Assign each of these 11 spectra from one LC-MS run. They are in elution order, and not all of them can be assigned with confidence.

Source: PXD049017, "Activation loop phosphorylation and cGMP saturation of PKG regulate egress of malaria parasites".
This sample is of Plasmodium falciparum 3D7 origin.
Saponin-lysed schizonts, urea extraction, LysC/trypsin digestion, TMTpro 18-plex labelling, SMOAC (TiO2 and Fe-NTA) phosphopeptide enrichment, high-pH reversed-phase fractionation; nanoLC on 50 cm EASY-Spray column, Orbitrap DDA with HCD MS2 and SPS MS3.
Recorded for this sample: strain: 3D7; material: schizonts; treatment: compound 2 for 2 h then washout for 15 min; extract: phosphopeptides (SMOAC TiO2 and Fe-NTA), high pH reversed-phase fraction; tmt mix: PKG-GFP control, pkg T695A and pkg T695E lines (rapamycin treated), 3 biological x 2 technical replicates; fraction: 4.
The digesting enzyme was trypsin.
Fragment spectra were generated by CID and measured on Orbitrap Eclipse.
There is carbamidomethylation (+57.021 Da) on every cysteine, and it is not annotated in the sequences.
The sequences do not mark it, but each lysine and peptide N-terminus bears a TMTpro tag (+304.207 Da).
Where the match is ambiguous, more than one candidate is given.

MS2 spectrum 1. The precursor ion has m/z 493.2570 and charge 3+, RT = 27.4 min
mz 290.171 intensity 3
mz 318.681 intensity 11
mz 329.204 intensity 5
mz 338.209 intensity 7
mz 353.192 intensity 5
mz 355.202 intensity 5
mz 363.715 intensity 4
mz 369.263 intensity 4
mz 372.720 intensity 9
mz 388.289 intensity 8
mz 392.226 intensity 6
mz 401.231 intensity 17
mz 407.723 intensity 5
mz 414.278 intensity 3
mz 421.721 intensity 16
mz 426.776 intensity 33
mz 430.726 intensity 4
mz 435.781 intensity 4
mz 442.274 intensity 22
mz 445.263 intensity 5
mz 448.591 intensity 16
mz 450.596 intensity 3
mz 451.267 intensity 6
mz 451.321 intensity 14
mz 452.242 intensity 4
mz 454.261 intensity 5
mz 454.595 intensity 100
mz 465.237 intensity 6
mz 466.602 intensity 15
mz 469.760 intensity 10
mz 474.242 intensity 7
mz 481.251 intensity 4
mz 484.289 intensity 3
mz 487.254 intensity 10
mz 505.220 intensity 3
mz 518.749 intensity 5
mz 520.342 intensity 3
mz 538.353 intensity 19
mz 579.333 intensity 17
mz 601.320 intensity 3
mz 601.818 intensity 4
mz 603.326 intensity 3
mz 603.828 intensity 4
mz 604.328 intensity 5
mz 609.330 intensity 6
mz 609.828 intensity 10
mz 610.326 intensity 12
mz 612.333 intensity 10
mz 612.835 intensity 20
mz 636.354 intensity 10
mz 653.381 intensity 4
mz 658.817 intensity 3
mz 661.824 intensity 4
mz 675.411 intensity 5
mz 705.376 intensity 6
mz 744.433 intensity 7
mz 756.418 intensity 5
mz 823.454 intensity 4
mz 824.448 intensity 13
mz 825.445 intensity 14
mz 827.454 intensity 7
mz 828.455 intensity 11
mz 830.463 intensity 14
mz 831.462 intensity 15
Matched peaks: 451.321 = y1; 538.353 = y2; 675.411 = y3; 338.209 = y3++; 518.749 = y6++; 442.274 = b1; 579.333 = b2; 290.171 = b2++; 636.354 = b3; 318.681 = b3++; 520.342 = y2-H2O; 329.204 = y3-H2O++; 744.433 = y4-H3PO4; 372.720 = y4-H3PO4++; 401.231 = y5-H3PO4++; 469.760 = y6-H3PO4++; 705.376 = b4-H3PO4; 353.192 = b4-H3PO4++; 421.721 = b5-H3PO4++; 465.237 = b6-H3PO4++; 505.220 = b6-H2O++; 414.278 = a1; 487.254 = parent-H2O+++
Leading candidate: HHGS(ph)HSK (prob. 99%)
Precursor mass error: +0.5 ppm
Explained intensity: 34%

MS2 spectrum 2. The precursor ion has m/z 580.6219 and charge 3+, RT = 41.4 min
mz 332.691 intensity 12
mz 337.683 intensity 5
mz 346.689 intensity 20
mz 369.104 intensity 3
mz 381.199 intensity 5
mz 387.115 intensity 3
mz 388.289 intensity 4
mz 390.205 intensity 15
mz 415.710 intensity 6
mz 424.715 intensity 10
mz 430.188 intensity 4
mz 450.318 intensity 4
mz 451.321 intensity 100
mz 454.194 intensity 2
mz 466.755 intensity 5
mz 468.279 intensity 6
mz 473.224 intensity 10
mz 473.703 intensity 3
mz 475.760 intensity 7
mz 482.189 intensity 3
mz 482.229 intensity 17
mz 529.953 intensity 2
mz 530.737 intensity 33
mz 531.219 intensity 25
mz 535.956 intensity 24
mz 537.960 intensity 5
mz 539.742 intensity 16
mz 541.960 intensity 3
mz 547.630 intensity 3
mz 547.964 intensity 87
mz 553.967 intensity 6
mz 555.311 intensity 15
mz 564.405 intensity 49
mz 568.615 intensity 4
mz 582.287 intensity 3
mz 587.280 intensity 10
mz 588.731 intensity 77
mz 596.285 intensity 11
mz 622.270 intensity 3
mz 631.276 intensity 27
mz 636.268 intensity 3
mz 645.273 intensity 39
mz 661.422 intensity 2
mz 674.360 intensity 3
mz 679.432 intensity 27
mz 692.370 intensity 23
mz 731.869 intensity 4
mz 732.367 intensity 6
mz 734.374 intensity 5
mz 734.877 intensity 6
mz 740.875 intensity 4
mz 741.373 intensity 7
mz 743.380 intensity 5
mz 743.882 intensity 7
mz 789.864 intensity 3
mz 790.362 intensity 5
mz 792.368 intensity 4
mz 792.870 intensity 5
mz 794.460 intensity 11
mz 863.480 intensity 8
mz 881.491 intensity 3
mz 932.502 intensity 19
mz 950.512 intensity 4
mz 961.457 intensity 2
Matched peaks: 451.321 = y1; 564.405 = y2; 679.432 = y3; 794.460 = y4; 881.491 = y5; 468.279 = b1; 555.311 = b2; 692.370 = b3; 346.689 = b3++; 430.188 = b4++; 473.703 = b5++; 531.219 = b6++; 588.731 = b7++; 645.273 = b8++; 661.422 = y3-H2O; 863.480 = y5-H2O; 950.512 = y6-H3PO4; 475.760 = y6-H3PO4++; 674.360 = b3-H2O; 337.683 = b3-H2O++; 381.199 = b4-H3PO4++; 424.715 = b5-H3PO4++; 482.229 = b6-H3PO4++; 539.742 = b7-H3PO4++; 596.285 = b8-H3PO4++; 636.268 = b8-H2O++; 547.964 = parent-H3PO4+++
Leading candidate: YSHS(ph)SDDIK (prob. 65%); else YSHSS(ph)DDIK (prob. 30%)

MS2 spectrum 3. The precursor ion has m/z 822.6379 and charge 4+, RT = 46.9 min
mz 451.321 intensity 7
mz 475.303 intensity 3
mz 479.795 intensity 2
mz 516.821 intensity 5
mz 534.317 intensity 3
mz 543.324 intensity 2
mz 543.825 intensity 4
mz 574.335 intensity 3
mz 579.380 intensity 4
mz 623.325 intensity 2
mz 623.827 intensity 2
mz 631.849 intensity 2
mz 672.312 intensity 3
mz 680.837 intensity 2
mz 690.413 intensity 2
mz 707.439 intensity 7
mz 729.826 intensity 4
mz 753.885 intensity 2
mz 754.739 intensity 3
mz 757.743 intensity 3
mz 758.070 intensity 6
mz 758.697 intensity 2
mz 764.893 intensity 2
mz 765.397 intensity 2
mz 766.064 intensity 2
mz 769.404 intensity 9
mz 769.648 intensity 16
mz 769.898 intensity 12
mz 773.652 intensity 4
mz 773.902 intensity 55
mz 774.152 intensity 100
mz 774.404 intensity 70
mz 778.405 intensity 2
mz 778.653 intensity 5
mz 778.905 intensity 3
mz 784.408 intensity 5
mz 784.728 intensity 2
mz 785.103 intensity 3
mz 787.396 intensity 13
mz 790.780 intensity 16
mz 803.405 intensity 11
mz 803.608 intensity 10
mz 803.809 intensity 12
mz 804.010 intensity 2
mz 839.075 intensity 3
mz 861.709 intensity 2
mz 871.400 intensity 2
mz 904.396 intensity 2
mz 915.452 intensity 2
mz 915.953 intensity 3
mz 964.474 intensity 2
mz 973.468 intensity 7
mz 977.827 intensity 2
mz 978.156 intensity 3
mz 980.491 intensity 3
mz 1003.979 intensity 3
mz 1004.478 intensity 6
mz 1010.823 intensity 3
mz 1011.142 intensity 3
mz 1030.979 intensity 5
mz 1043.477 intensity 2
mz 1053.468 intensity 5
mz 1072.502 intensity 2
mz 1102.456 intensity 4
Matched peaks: 451.321 = y1; 579.380 = y2; 707.439 = y3; 543.324 = y6++; 915.452 = y12++; 672.312 = b5++; 729.826 = b6++; 690.413 = y3-NH3; 784.408 = y10-H2O++; 475.303 = b3-H3PO4++; 623.325 = b5-H3PO4++; 680.837 = b6-H3PO4++; 623.827 = b5-H3PO4++ 13C; 915.953 = y12++ 13C
Leading candidate: KET(ph)T(ph)DDEDEQQDQHLQQK (prob. 90%)
Precursor mass error: +0.3 ppm
Explained intensity: 10%

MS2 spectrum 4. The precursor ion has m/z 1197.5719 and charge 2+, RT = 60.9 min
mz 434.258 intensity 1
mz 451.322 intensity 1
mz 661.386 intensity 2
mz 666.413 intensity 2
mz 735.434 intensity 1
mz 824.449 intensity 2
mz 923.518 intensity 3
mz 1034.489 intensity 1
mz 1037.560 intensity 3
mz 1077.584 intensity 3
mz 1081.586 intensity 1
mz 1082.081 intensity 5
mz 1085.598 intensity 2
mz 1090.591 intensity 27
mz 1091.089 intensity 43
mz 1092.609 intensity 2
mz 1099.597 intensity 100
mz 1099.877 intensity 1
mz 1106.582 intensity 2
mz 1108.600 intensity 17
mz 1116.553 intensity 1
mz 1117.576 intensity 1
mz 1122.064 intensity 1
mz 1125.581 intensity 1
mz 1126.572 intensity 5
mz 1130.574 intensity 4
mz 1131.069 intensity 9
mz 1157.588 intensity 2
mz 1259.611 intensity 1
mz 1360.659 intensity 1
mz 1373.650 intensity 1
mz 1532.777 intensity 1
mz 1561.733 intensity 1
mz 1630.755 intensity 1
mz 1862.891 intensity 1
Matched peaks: 451.322 = y1; 666.413 = y3; 1034.489 = y6; 434.258 = b1; 661.386 = b3; 824.449 = b4; 923.518 = b5; 1037.560 = b6; 1360.659 = b8; 1561.733 = b10; 735.434 = y4-H3PO4; 1092.609 = y7-H3PO4; 1259.611 = y8-H3PO4; 1373.650 = y9-H3PO4; 1106.582 = b7-H3PO4; 1630.755 = b11-H3PO4
Leading candidate: ELNYVNS(ph)RSNS(ph)NTK (prob. 85%); else something unlisted (prob. 15%)
Precursor mass error: +0.7 ppm
Explained intensity: 10%

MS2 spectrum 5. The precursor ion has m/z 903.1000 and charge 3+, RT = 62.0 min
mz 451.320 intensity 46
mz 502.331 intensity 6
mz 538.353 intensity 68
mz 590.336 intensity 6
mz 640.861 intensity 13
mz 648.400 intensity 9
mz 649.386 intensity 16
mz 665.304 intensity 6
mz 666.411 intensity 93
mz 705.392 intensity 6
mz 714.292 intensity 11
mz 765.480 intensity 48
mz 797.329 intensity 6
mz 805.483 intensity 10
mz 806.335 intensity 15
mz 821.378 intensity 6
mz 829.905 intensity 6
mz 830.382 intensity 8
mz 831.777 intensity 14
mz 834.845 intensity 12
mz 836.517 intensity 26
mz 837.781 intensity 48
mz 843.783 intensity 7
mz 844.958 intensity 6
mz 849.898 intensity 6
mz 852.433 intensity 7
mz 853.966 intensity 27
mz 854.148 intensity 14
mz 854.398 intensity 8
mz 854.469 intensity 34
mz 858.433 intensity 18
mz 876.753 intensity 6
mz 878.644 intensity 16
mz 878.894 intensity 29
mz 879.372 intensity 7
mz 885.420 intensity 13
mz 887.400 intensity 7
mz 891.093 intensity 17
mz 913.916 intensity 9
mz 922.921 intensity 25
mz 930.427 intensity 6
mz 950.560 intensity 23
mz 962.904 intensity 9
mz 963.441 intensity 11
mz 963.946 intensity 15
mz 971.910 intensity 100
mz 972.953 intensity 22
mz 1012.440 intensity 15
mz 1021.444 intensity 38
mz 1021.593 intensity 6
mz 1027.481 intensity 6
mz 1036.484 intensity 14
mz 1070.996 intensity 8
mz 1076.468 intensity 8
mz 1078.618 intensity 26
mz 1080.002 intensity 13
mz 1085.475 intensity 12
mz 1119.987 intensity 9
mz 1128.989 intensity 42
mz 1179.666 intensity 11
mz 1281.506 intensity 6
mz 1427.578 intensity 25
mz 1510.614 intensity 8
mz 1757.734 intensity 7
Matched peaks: 451.320 = y1; 538.353 = y2; 666.411 = y3; 765.480 = y4; 836.517 = y5; 950.560 = y6; 1021.593 = y7; 1078.618 = y8; 1179.666 = y9; 590.336 = y9++; 640.861 = y10++; 930.427 = b7; 1427.578 = b12; 1757.734 = b16; 648.400 = y3-H2O; 649.386 = y3-NH3; 1281.506 = b10-H2O; 1510.614 = b13-H2O
Leading candidate: GASTT(ph)AGS(ph)TTGATTGANAVQSK (prob. 35%); else GAST(ph)TAGS(ph)TTGATTGANAVQSK (prob. 20%); else GAS(ph)TTAGS(ph)TTGATTGANAVQSK (prob. 15%); else GASTT(ph)AGST(ph)TGATTGANAVQSK (prob. 10%); else something unlisted (prob. 20%)

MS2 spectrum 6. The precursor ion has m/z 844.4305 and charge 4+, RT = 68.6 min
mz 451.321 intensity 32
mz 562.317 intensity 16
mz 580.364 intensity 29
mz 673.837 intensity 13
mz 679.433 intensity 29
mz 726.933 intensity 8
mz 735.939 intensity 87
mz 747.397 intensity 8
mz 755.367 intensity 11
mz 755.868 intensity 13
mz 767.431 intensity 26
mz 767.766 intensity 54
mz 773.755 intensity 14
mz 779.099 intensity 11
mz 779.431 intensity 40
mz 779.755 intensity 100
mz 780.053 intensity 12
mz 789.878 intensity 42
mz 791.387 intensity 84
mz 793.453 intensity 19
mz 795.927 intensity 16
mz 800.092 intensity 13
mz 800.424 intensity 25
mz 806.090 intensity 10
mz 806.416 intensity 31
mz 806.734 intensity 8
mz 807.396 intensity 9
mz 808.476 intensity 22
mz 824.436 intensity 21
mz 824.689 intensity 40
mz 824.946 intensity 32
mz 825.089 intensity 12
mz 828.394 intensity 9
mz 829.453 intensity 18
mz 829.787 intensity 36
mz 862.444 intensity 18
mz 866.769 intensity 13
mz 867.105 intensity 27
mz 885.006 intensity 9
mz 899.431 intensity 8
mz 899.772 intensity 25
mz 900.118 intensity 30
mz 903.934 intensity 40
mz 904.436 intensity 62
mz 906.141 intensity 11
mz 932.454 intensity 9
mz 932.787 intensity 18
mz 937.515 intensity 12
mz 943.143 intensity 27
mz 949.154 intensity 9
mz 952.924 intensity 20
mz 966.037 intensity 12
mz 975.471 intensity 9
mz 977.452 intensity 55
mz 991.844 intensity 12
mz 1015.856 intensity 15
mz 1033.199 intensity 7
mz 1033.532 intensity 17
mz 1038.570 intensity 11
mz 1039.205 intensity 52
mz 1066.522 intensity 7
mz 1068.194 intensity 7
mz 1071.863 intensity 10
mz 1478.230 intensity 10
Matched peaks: 451.321 = y1; 580.364 = y2; 679.433 = y3; 808.476 = y4; 937.515 = y5; 1038.570 = y6; 735.939 = y7++; 793.453 = y8++; 800.092 = y14+++; 562.317 = b3; 791.387 = b6; 977.452 = b8; 673.837 = b11++; 755.367 = b12++; 952.924 = b15++; 899.431 = b19+++; 932.454 = b20+++; 975.471 = b21+++; 726.933 = y7-H2O++; 966.037 = y11-H3PO4++; 789.878 = b13-H3PO4++; 903.934 = b15-H3PO4++; 755.868 = b12++ 13C; 800.424 = y14+++ 13C; 899.772 = b19+++ 13C; 904.436 = b15-H3PO4++ 13C; 932.787 = b20+++ 13C
Leading candidate: GAEGGDADNVRYS(ph)IDKTEEVEK (prob. 99%)
Precursor mass error: +2.0 ppm
Explained intensity: 48%

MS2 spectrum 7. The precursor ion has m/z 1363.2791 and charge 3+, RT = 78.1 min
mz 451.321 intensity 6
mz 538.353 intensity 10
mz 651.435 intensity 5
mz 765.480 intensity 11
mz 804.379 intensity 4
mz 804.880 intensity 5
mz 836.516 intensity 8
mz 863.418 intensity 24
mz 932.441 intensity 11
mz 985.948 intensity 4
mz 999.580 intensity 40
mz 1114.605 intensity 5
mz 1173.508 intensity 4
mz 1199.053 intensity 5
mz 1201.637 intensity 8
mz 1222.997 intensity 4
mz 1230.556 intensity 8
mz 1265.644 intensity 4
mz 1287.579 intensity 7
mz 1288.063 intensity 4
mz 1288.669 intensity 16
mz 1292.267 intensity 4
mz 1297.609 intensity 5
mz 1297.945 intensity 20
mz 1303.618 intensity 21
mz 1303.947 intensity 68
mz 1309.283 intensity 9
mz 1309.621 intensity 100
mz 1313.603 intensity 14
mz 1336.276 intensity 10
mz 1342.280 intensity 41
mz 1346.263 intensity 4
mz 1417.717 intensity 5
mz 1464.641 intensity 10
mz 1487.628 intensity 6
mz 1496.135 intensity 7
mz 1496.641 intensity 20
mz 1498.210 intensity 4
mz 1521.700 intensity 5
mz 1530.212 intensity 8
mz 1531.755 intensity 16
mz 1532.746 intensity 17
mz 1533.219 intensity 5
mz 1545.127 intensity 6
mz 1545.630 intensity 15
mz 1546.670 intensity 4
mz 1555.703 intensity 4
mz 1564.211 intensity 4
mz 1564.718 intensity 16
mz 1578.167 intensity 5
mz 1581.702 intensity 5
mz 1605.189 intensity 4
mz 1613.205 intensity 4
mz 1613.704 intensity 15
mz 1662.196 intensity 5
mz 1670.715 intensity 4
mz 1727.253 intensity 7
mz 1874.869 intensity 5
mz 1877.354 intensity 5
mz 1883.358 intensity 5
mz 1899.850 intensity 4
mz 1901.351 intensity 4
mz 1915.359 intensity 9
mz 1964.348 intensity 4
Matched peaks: 451.321 = y1; 538.353 = y2; 651.435 = y3; 765.480 = y4; 836.516 = y5; 999.580 = y6; 1114.605 = y7; 1201.637 = y8; 1288.669 = y9; 1417.717 = y10; 1531.755 = y11; 1613.205 = y24++; 1670.715 = y25++; 863.418 = b6; 1545.127 = b24++; 1564.211 = y24-H3PO4++; 932.441 = b7-H3PO4; 804.379 = b12-H3PO4++; 985.948 = b15-H3PO4++; 1173.508 = b18-H3PO4++; 1496.135 = b24-H3PO4++; 804.880 = b12-H3PO4++ 13C; 1496.641 = b24-H3PO4++ 13C; 1532.746 = y11 13C; 1545.630 = b24++ 13C; 1613.704 = y24++ 13C
Leading candidate: GANSNDS(ph)QRNYNFSEM(ox)NNINESSDYANLSK (prob. 75%); else GANSNDSQRNYNFS(ph)EM(ox)NNINESSDYANLSK (prob. 20%)

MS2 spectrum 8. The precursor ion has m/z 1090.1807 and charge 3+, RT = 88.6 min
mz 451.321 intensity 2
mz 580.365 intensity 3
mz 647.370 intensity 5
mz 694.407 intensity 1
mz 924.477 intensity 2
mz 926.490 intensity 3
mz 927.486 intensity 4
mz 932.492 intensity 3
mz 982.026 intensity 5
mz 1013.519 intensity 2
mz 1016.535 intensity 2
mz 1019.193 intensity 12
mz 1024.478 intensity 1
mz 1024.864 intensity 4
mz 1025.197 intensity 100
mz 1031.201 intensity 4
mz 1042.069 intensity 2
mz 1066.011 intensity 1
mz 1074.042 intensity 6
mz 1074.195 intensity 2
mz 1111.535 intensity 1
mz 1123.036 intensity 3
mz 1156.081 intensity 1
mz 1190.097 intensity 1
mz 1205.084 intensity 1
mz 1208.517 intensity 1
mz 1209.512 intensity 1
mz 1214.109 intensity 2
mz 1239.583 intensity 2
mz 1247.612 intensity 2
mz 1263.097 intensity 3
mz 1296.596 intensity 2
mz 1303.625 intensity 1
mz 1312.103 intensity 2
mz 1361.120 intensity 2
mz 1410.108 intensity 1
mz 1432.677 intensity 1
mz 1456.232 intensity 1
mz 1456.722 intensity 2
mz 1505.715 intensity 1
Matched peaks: 451.321 = y1; 580.365 = y2; 694.407 = y3; 1024.478 = y5; 647.370 = b3; 924.477 = b5; 932.492 = b10++; 982.026 = b11++; 1123.036 = b13++; 926.490 = y5-H3PO4; 1208.517 = y7-H3PO4; 1016.535 = b12-H3PO4++; 1074.042 = b13-H3PO4++; 927.486 = y5-H3PO4 13C; 1209.512 = y7-H3PO4 13C
Leading candidate: NLDNYTYNEKVS(ph)DYS(ph)NEK (prob. 90%); else NLDNYTYNEKVS(ph)DY(ph)SNEK (prob. 5%)
Precursor mass error: +0.2 ppm
Explained intensity: 21%

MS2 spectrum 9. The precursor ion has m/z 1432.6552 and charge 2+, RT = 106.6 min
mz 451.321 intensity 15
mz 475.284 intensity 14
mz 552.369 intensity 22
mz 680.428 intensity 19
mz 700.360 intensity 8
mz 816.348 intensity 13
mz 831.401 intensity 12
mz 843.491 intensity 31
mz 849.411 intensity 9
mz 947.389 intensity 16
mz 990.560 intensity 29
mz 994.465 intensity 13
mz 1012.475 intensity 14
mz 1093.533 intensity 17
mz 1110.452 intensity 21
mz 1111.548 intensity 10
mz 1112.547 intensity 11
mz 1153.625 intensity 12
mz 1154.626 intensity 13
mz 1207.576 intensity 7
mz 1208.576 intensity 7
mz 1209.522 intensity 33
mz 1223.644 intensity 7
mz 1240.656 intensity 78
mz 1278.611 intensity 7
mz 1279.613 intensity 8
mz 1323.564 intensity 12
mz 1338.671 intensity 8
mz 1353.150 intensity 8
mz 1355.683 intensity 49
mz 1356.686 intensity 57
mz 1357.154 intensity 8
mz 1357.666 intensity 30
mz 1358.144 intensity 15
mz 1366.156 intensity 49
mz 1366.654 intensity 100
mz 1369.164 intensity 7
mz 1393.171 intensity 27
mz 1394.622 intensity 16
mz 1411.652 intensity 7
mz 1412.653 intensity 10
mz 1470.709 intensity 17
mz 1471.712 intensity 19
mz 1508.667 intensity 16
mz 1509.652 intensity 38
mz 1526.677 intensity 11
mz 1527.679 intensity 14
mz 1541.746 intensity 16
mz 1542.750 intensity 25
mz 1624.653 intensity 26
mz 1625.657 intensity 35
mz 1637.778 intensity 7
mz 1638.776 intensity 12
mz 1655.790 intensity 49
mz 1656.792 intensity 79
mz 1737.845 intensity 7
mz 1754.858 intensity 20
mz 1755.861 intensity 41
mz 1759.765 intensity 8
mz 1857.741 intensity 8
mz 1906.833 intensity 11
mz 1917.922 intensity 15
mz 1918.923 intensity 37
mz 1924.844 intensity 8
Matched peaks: 451.321 = y1; 552.369 = y2; 680.428 = y3; 843.491 = y4; 990.560 = y5; 1153.625 = y6; 1240.656 = y7; 1355.683 = y8; 1470.709 = y9; 1541.746 = y10; 1655.790 = y11; 1754.858 = y12; 1917.922 = y13; 816.348 = b4; 947.389 = b5; 1110.452 = b6; 1209.522 = b7; 1323.564 = b8; 1624.653 = b11; 1637.778 = y11-H2O; 1638.776 = y11-NH3; 1737.845 = y12-NH3; 475.284 = b2-H3PO4; 849.411 = b5-H3PO4; 1012.475 = b6-H3PO4; 1111.548 = b7-H3PO4; 1411.652 = b10-H3PO4; 1526.677 = b11-H3PO4; 1857.741 = b13-NH3; 1112.547 = b7-H3PO4 13C; 1154.626 = y6 13C; 1356.686 = y8 13C; 1412.653 = b10-H3PO4 13C; 1471.712 = y9 13C; 1527.679 = b11-H3PO4 13C; 1542.750 = y10 13C; 1625.657 = b11 13C; 1656.792 = y11 13C; 1755.861 = y12 13C
Leading candidate: ST(ph)NEMYVNADDSYFYQTK (prob. 55%); else S(ph)TNEMYVNADDSYFYQTK (prob. 45%)

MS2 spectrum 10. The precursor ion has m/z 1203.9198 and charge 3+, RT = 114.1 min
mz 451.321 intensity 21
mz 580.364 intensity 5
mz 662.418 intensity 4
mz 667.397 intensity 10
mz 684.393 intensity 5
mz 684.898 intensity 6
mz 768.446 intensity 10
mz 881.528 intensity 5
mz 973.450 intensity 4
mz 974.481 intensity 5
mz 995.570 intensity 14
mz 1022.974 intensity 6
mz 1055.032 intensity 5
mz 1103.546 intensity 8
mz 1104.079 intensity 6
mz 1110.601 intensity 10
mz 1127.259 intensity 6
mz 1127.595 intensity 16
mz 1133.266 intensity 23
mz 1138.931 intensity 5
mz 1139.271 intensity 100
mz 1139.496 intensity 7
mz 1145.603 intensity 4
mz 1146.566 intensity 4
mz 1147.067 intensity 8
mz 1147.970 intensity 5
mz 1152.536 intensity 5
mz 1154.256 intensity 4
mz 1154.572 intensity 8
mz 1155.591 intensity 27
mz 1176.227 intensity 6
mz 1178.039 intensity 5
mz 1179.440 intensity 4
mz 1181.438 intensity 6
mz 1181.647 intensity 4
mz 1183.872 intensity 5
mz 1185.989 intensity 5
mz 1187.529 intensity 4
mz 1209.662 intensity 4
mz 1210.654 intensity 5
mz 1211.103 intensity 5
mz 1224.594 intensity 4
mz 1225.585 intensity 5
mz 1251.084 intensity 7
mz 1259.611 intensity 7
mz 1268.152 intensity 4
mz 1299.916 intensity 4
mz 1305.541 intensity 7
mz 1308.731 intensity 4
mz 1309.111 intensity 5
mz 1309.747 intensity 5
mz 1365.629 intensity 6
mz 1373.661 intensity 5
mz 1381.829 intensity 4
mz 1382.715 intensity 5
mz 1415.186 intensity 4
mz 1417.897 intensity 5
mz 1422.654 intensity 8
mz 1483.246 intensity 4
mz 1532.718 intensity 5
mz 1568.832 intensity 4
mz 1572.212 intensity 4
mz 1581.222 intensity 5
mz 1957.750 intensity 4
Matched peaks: 451.321 = y1; 580.364 = y2; 667.397 = y3; 768.446 = y4; 881.528 = y5; 995.570 = y6; 1110.601 = y7; 1209.662 = y8; 1308.731 = y9; 684.393 = b7++; 684.898 = b7++ 13C
Leading candidate: KNSNTVDS(ph)S(ph)ENVEEVVDNLTSEK (prob. 75%); else something unlisted (prob. 25%)

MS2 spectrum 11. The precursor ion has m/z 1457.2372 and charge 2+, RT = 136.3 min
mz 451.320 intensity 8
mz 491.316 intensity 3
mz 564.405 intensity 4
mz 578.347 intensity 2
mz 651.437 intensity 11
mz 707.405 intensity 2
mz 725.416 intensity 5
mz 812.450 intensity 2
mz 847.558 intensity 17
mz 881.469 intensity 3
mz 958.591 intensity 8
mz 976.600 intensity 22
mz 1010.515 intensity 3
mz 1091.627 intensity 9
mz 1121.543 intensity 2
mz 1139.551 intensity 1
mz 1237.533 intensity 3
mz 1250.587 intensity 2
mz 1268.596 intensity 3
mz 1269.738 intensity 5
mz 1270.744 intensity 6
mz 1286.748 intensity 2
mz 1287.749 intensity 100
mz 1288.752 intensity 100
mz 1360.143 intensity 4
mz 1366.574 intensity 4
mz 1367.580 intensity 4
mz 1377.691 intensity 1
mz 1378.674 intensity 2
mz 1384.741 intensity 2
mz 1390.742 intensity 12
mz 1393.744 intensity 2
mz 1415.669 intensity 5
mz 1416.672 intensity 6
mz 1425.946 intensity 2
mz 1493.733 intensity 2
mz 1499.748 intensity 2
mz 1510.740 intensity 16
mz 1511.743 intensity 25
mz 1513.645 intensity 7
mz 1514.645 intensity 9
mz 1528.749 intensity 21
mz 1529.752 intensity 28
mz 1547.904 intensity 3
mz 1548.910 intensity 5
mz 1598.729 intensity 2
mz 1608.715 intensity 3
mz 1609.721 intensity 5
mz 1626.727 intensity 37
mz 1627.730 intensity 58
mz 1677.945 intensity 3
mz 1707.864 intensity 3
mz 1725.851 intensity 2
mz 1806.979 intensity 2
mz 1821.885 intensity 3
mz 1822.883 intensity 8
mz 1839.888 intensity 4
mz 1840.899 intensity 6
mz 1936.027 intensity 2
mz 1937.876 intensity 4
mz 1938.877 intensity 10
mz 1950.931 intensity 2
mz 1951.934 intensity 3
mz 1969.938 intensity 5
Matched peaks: 451.320 = y1; 564.405 = y2; 651.437 = y3; 847.558 = y5; 976.600 = y6; 1091.627 = y7; 1287.749 = y9; 1547.904 = y11; 491.316 = b2; 578.347 = b3; 725.416 = b4; 812.450 = b5; 1237.533 = b8; 1366.574 = b9; 1513.645 = b10; 1626.727 = b11; 1937.876 = b14; 958.591 = y6-H2O; 1269.738 = y9-H2O; 707.405 = b4-H2O; 881.469 = b6-H3PO4; 1010.515 = b7-H3PO4; 1139.551 = b8-H3PO4; 1268.596 = b9-H3PO4; 1415.669 = b10-H3PO4; 1528.749 = b11-H3PO4; 1608.715 = b11-H2O; 1839.888 = b14-H3PO4; 1598.729 = a11; 1270.744 = y9-H2O 13C; 1288.752 = y9 13C; 1367.580 = b9 13C; 1416.672 = b10-H3PO4 13C; 1514.645 = b10 13C; 1529.752 = b11-H3PO4 13C; 1548.910 = y11 13C; 1609.721 = b11-H2O 13C; 1627.730 = b11 13C; 1840.899 = b14-H3PO4 13C
Leading candidate: SVSFSS(ph)EEEFIPVDEPVSLK (prob. 95%); else SVSFS(ph)SEEEFIPVDEPVSLK (prob. 5%)
Precursor mass error: +0.2 ppm
Explained intensity: 82%